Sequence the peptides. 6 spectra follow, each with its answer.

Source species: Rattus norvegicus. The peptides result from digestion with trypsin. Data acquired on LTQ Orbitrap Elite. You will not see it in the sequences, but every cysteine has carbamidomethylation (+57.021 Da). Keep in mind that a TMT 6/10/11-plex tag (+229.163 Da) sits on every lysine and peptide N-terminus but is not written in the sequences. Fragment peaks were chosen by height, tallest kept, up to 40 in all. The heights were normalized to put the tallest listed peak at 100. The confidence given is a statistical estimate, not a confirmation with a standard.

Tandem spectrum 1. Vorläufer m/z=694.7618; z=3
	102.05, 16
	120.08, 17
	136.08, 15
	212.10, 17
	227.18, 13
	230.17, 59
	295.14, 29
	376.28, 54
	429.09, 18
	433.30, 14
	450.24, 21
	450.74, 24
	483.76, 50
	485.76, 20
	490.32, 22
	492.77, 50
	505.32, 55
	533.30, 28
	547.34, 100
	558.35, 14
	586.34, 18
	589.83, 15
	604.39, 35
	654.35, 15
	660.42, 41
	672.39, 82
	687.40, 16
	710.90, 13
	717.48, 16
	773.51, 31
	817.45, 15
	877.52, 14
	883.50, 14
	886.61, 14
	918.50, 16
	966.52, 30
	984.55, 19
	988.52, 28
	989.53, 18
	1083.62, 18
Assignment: NLTNPNTVIILIGNK
Confidence: 99%
Could also be: none in contention
Calculated monoisotopic mass: 2081.2614 Da
Backbone bonds with an ion: 11 of 14
Explained peaks: y1 +K = 376.28; y2 +N = 490.32; y3 +G = 547.34; y4 +I = 660.42; y5 +L = 773.51; y6 +I = 886.61; b3 +NLT = 558.35; b4 +N = 672.39; b6 +PN = 883.50; b7 +T = 984.55; b8 +V = 1083.62; b7-H2O = 966.52; tag ion = 230.17

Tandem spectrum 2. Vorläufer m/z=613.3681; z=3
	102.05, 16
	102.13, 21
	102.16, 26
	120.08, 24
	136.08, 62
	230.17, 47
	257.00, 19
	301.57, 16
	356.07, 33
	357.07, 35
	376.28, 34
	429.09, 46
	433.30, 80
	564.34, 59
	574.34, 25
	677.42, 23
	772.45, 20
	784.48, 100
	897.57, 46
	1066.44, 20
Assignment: VSASPLLYTLMGK
Confidence: 99%
Could also be: none in contention
Calculated monoisotopic mass: 1837.0789 Da
Backbone bonds with an ion: 7 of 12
Explained peaks: y1 +K = 376.28; y2 +G = 433.30; y3 +M = 564.34; y4 +L = 677.42; b4 = 574.34; b6 +PL = 784.48; b7 +L = 897.57; Imm-Y = 136.08; tag ion = 230.17

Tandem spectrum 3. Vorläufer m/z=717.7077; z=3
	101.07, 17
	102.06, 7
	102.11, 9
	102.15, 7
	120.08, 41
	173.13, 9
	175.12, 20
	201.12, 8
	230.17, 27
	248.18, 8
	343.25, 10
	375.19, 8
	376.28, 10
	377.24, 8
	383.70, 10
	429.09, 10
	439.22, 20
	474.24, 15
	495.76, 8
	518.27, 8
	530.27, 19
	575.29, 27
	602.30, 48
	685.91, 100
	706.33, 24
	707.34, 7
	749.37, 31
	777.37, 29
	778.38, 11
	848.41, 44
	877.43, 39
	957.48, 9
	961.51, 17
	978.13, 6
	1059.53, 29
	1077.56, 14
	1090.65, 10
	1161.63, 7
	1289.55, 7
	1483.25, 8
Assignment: EDQFQLSLLAAMGNTQR
Confidence: 99%
Could also be: none in contention
Calculated monoisotopic mass: 2150.0993 Da
Backbone bonds with an ion: 11 of 16
Explained peaks: y1 +R = 175.12; y4 +NTQ = 518.27; y5 +G = 575.29; y6 +M = 706.33; y7 +A = 777.37; y8 +A = 848.41; b2 +ED = 474.24; b3 +Q = 602.30; b4 +F = 749.37; b5 +Q = 877.43; b7 +LS = 1077.56; b7-H2O = 1059.53; internal LS-CO = 173.13; internal LS = 201.12; Imm-Q = 101.07; Imm-F = 120.08; tag ion = 230.17

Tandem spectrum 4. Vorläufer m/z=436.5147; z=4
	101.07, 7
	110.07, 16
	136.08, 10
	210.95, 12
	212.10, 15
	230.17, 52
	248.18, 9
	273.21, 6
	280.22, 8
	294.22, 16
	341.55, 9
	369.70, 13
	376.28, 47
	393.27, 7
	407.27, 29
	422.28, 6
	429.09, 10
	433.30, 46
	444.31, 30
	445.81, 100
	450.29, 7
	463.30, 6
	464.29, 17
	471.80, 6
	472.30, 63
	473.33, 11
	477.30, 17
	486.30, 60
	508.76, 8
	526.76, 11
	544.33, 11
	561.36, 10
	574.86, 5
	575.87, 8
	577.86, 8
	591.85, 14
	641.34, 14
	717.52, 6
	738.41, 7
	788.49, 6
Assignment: KPEGTPNQGK
Confidence: 99%
Could also be: none in contention
Calculated monoisotopic mass: 1742.0295 Da
Backbone bonds with an ion: 6 of 9
Explained peaks: y1 +K = 376.28; y2 +G = 433.30; y3 +Q = 561.36; b1^2 +K = 294.22; b3^2 +PE = 407.27; b5^2 +GT = 486.30; b7^2 +PN = 591.85; y3-NH3 = 544.33; b5-H2O^2 = 477.30; Imm-Q = 101.07; tag ion = 230.17

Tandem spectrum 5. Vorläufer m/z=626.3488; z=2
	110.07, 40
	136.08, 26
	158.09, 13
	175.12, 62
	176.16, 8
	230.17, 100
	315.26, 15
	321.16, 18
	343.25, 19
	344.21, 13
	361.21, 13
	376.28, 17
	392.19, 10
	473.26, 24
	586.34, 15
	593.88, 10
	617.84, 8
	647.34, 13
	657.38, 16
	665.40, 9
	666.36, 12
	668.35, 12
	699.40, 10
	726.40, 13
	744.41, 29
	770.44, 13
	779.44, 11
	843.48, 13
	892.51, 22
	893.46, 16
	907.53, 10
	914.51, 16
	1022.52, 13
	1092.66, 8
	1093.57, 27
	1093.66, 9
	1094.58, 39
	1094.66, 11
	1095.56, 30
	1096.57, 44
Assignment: NEIASVAYR
Confidence: 99%
Could also be: none in contention
Calculated monoisotopic mass: 1250.6822 Da
Backbone bonds with an ion: 8 of 8
Explained peaks: y1 +R = 175.12; y6 = 666.36; y7 +I = 779.44; b1 +N = 344.21; b2 +E = 473.26; b3 +I = 586.34; b4 +A = 657.38; b5 +S = 744.41; b6 +V = 843.48; b7 +A = 914.51; y1-NH3 = 158.09; y2-NH3 = 321.16; y3-NH3 = 392.19; b5-H2O = 726.40; precursor-NH3^2 = 617.84; Imm-Y = 136.08; tag ion = 230.17

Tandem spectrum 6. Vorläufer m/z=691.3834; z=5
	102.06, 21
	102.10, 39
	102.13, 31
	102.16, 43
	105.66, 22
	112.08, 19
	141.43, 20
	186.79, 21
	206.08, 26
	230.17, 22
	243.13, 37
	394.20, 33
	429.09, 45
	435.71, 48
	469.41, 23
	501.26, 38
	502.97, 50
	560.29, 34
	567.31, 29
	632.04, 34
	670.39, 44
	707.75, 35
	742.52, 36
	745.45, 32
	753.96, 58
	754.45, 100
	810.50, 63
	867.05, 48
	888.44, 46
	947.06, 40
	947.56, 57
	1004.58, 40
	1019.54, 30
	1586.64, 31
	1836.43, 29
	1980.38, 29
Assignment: DGSASGTTLLEALDCILPPTRPTDKPLR
Confidence: 90%
Could also be: none in contention
Calculated monoisotopic mass: 3451.8750 Da
Backbone bonds with an ion: 9 of 27
Explained peaks: y4 = 742.52; y11^2 = 753.96; y11^3 = 502.97; y12^2 +L = 810.50; y13^2 +I = 867.05; y14^2 +C = 947.06; y15^2 +D = 1004.58; y16^3 +L = 707.75; b4 = 560.29; b9 = 1019.54; y11-NH3^2 = 745.45; b8-H2O = 888.44; tag ion = 230.17; y14^2+i = 947.56